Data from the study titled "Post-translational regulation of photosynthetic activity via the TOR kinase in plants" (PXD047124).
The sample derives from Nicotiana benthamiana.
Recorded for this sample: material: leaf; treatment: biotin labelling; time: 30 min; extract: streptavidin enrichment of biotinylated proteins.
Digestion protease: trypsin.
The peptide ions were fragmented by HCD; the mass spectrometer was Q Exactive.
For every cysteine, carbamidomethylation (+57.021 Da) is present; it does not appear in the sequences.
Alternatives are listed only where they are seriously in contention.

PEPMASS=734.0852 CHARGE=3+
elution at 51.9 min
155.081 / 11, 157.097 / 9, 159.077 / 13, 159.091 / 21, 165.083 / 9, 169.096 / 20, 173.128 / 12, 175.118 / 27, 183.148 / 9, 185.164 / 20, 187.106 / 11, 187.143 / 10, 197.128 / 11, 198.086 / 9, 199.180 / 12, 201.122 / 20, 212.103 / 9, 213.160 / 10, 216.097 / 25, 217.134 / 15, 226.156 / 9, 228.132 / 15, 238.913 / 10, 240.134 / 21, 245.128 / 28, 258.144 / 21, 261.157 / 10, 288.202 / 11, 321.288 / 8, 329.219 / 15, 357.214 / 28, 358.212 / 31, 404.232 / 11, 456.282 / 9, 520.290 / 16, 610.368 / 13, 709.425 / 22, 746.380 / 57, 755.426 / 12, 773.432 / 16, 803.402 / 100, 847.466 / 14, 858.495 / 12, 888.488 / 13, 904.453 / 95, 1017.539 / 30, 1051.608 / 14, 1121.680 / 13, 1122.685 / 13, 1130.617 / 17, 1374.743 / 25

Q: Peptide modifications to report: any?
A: None.

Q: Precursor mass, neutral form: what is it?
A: With 1.00728 as the proton mass, (m/z − 1.00728) × 3 = 2199.234 Da.

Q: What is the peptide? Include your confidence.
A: VSAVVTLGVPFLLTGPETFPR
ID confidence: high

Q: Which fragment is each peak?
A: 803.402: y7; 904.453: y8; 746.380: y6; 358.212: int PFL; 1017.539: y9; 245.128: int PF; 357.214: b4; 175.118: y1; 1374.743: y12; 709.425: b8-H2O; 258.144: b3; 240.134: b3-H2O; 201.122: int VT; 169.096: b2-H2O; 1130.617: y10; 520.290: y4; 329.219: a4; 217.134: int PF-CO; 159.077: int SA; 173.128: int VT-CO; 155.081: int GP; 187.106: b2; 197.128: int VP; 261.157: int FL; 157.097: int GV; 456.282: b5

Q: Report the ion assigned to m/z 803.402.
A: That peak, m/z 803.402, is y7: the last 7 residues (GPETFPR), charge 1+.

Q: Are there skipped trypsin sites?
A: It has none.

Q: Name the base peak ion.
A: It is y7 at m/z 803.402: the last 7 residues (GPETFPR), charge 1+.